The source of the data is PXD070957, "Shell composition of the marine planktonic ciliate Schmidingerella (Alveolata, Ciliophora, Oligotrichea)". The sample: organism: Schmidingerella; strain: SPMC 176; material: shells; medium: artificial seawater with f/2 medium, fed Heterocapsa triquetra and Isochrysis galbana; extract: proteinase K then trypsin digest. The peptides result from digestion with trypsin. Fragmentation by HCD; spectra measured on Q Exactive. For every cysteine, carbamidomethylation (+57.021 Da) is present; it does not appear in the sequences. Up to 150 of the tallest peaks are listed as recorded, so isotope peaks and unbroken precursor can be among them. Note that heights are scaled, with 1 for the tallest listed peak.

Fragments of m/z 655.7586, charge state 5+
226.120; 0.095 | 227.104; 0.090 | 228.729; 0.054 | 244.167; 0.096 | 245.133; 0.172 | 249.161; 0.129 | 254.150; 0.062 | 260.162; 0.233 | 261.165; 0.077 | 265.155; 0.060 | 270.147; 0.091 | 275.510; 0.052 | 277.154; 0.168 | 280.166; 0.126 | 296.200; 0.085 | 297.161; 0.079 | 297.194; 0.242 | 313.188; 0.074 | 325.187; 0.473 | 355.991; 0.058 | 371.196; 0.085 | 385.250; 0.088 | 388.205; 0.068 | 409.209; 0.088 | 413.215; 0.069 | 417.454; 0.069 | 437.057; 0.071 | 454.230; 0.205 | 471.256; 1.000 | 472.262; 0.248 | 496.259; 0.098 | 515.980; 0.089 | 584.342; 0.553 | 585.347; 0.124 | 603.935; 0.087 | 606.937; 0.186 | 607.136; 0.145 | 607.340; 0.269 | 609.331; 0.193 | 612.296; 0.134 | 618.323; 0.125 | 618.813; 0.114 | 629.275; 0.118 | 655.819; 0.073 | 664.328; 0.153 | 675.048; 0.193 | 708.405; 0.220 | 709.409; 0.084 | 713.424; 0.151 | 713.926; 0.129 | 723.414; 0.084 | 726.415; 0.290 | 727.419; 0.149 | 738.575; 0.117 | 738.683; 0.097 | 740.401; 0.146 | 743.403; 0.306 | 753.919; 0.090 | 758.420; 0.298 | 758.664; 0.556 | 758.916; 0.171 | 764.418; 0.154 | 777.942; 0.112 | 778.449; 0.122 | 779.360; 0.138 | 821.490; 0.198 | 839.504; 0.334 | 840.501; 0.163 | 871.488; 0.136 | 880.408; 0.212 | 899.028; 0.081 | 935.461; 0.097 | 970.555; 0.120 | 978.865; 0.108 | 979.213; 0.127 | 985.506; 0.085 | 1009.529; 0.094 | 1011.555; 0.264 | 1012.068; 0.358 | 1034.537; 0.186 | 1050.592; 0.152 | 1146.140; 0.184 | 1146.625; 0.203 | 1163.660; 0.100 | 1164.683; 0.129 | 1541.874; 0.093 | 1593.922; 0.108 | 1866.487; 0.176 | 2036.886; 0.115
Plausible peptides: {"MIPGGLSEAKPATPEIQEIVDKVKPQLEEK": "probable"}
Modified residues: none
Calculated mass: 3273.7530 Da
Precursor mass error: +1.1 ppm
Matched intensity: 20%
Backbone bonds with an ion: 10 of 29
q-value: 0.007
Observed mass: 3273.757 Da
Order taken from the database: M1-I2, P3-K10, P11-A12, P14-Q17, I19-V20, D21-K22, P25-K30
Assigned peaks:
| m/z | ion |
|---|---|
| 245.133 | b2 |
| 606.937 | y28^5+ |
| 607.136 | y28^5+ iso1 |
| 607.340 | y10^2+ |
| 618.323 | b13-18^2+ |
| 618.813 | b13-17^2+ |
| 708.405 | y18^3+ |
| 713.424 | y12^2+ |
| 713.926 | y12^2+ iso1 |
| 743.403 | y6 |
| 764.418 | y20^3+ |
| 777.942 | y13^2+ |
| 778.449 | y13^2+ iso1 |
| 871.488 | y7 |
| 970.555 | y8 |
| 1011.555 | y17^2+ |
| 1146.140 | y20^2+ |